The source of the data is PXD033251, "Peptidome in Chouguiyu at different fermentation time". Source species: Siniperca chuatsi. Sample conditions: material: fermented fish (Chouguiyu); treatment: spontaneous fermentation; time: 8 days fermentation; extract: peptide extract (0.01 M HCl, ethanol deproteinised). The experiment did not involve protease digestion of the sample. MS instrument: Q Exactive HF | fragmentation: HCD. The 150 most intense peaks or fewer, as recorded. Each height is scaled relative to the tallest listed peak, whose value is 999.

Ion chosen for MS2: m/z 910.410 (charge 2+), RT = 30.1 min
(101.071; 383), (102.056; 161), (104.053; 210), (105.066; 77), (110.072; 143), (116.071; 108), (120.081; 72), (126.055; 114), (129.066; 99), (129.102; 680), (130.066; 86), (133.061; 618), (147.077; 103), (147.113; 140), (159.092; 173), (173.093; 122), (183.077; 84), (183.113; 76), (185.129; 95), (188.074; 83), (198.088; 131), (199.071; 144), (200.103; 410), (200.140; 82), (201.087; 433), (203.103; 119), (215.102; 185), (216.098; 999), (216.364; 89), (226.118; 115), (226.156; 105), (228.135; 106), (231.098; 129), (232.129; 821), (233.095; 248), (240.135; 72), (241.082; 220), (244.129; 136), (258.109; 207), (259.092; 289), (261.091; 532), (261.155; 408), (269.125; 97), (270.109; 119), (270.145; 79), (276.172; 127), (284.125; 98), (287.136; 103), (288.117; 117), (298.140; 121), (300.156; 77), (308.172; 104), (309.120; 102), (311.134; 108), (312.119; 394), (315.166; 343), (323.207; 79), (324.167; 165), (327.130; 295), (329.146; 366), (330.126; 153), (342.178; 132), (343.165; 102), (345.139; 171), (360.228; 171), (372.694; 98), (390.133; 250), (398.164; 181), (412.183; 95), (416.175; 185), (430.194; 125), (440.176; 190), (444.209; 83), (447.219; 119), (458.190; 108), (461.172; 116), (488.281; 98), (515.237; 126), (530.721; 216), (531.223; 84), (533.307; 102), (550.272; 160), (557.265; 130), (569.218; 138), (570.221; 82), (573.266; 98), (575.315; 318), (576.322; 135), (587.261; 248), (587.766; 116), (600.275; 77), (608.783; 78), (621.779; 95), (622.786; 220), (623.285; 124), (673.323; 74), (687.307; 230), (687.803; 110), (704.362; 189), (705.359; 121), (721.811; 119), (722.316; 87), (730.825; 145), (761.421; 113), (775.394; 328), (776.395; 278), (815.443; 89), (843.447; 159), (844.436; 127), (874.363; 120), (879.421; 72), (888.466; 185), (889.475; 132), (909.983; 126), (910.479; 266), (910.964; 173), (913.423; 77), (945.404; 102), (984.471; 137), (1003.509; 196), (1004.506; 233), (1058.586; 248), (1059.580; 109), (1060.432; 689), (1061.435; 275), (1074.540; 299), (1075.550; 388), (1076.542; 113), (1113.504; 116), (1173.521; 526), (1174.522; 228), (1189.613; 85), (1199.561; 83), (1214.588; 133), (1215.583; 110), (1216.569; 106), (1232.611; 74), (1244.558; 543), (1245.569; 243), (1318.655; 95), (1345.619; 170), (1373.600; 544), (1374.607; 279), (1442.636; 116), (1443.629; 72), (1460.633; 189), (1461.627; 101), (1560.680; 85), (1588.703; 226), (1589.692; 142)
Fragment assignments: 101.07 = Imm-Q | 102.06 = Imm-E | 104.05 = Imm-M | 133.06 = y(1) | 215.10 = y(2)-NH3 | 232.13 = y(2) | 233.10 = a(2) | 261.09 = b(2) | 270.11 = internal AES-H2O | 288.12 = internal AES | 300.16 = internal ADI | 311.13 = internal EAQ-H2O | 315.17 = internal SQV | 327.13 = internal ESQ-H2O | 329.15 = internal EAQ | 342.18 = y(3)-H2O | 343.17 = y(3)-NH3 | 345.14 = internal ESQ | 390.13 = b(3) | 416.18 = internal AESQ | 430.19 = y(4)-NH3 | 444.21 = internal ESQV | 447.22 = y(4) | 458.19 = internal EEAQ | 461.17 = b(4) | 530.72 = b(9)++ | 531.22 = b(9)++ iso1 | 587.26 = b(10)++ | 587.77 = b(10)++ iso1 | 622.79 = b(11)++ | 623.29 = b(11)++ iso1 | 687.31 = b(12)++ | 687.80 = b(12)++ iso1 | 721.81 = b(13)-H2O++ | 722.32 = b(13)-H2O++ iso1 | 730.83 = b(13)++ | 874.36 = b(7) | 945.40 = b(8) | 1060.43 = b(9) | 1061.44 = b(9) iso1 | 1173.52 = b(10) | 1174.52 = b(10) iso1 | 1216.57 = a(11) | 1244.56 = b(11) | 1245.57 = b(11) iso1 | 1373.60 = b(12) | 1374.61 = b(12) iso1 | 1442.64 = b(13)-H2O | 1443.63 = b(13)-H2O iso1 | 1460.63 = b(13) | 1461.63 = b(13) iso1 | 1588.70 = b(14)
Sequences that fit: {"MEEAQERADIAESQVN": "secure"}
Molecular formula: C72H118N22O31S | Calculated mass: 1818.8054 Da | Share of listed intensity explained: 43% | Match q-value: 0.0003 | Residues the ladder does not order: M1-E2, Q5-R7